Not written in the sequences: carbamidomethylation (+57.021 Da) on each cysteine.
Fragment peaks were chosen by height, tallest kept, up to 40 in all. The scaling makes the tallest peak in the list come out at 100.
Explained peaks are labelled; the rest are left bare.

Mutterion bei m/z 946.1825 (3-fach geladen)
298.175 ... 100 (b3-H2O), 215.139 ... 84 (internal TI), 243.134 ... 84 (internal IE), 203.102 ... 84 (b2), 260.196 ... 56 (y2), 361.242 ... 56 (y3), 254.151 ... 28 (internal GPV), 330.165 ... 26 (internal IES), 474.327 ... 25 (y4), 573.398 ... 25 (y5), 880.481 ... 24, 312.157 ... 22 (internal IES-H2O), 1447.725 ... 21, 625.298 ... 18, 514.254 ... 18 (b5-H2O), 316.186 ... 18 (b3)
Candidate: TTIESLDGPVELEVRPGVQAGDVLTIK
ID confidence: 60%

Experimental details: Biological source: Microbacterium sp. LEw-1055. Sample details: strain: Viu22. Peptides were generated by digestion with trypsin. MS instrument: Q Exactive HF.